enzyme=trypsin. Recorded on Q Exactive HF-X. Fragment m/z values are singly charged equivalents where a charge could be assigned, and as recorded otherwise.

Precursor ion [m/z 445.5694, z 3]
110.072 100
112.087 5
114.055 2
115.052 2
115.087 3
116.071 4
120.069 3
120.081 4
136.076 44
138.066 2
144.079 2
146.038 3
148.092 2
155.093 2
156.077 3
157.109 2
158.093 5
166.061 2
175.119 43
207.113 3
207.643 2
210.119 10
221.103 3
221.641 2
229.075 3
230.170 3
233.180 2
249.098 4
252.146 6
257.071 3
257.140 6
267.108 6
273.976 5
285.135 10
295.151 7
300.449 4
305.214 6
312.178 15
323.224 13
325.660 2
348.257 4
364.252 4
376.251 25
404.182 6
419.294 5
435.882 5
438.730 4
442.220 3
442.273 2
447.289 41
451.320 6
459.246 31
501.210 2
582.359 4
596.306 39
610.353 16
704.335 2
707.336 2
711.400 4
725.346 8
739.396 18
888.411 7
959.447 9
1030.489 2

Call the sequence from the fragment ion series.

The neutral mass is 1333.686 Da for the 3+ precursor at m/z 445.5694.

y series | from C-terminus | start H2O + H+ (19.018):
y1 175.119: +156.101 = R
y2 312.178: +137.059 = H
y3 459.246: +147.068 = F
y4 596.306: +137.060 = H
y5 725.346: +129.040 = E
y6 888.411: +163.065 = Y
y7 959.447: +71.036 = A
MH+ minus the last y ion: 375.25 = A with the terminal +304.21

b series, N-terminal residue first, counted from a proton (1.007):
b1 376.251: +375.244 = A with the terminal +304.21
b2 447.289: +71.038 = A
b3 610.353: +163.064 = Y
b4 739.396: +129.043 = E

The matching sequence is (tmtpro)-AAYEHFHR, which has a calculated mass of 1333.685 Da.

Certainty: high
Fragment annotation: [(110.07, "imm H"), (112.09, "imm R-NH3"), (120.08, "imm F"), (136.08, "imm Y"), (157.11, "y1-H2O"), (158.09, "y1-NH3"), (175.12, "y1"), (249.10, "int EH-H2O"), (257.14, "int HF-CO"), (267.11, "int EH"), (285.14, "int HF"), (295.15, "y2-NH3"), (305.21, "intact tag"), (312.18, "y2"), (348.26, "a1"), (376.25, "b1"), (419.29, "a2"), (438.73, "b5 2+"), (442.22, "y3-NH3"), (447.29, "b2"), (459.25, "y3"), (501.21, "int AYEH"), (582.36, "a3"), (596.31, "y4"), (610.35, "b3"), (707.34, "y5-H2O"), (711.40, "a4"), (725.35, "y5"), (739.40, "b4"), (888.41, "y6"), (959.45, "y7")]